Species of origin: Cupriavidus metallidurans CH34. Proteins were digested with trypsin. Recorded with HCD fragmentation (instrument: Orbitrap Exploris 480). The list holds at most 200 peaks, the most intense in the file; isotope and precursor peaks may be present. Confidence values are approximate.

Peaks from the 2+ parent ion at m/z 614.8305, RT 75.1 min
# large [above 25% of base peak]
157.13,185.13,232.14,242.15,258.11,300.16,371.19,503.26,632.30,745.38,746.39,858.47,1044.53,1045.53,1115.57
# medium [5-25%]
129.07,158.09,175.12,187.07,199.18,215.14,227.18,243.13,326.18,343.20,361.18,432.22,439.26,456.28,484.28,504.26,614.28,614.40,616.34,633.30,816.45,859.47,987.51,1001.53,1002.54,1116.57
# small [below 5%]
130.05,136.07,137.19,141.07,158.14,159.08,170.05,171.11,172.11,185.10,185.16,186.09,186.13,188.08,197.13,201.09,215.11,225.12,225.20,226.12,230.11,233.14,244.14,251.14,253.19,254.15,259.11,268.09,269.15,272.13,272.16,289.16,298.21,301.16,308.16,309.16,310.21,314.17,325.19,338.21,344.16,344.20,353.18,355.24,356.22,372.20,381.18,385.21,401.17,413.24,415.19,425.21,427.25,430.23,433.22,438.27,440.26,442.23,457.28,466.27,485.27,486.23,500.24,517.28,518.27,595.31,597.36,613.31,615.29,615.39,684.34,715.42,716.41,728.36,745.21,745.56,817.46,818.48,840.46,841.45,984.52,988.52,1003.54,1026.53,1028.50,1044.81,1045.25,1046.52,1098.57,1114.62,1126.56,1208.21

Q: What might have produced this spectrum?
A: LAGELLEAAEGR (99%)

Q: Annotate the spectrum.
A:
129.07,AG internal
157.13,a2
158.09,y1-NH3
158.14,a2 M+1
159.08,GE-CO internal
175.12,y1
185.13,b2
186.13,b2 M+1
187.07,GE internal
188.08,GE internal M+1
201.09,EA internal
215.11,y2-NH3
215.14,EL-CO internal
225.12,EL-H2O internal
232.14,y2
233.14,y2 M+1
242.15,b3
243.13,EL internal
258.11,AGE internal
259.11,AGE internal M+1
272.13,EAA internal
300.16,GEL internal
301.16,GEL internal M+1
314.17,LEA internal
338.21,ELL-H2O internal
343.20,a4
344.16,y3-NH3
344.20,a4 M+1
353.18,b4-H2O
356.22,ELL internal
361.18,y3
371.19,b4
372.20,b4 M+1
385.21,LEAA internal
401.17,EAAE internal
413.24,GELL internal
415.19,y4-NH3
427.25,LLEA internal
432.22,y4
433.22,y4 M+1
456.28,a5
457.28,a5 M+1
466.27,b5-H2O
484.28,b5
486.23,y5-NH3
503.26,y5
504.26,y5 M+1
597.36,b6
632.30,y6
633.30,y6 M+1
728.36,y7-NH3
745.38,y7
746.39,y7 M+1
840.46,y8-H2O
841.45,y8-NH3
858.47,y8
859.47,y8 M+1
987.51,y9
1044.53,y10
1045.53,y10 M+1
1115.57,y11
1116.57,y11 M+1
Probable second peptide in the scan: ILGQTVVVENR (2+, m/z 614.36): b2 227.18, y2 289.16, y4 517.28, y5 616.34, y9 1001.53, y10 1114.62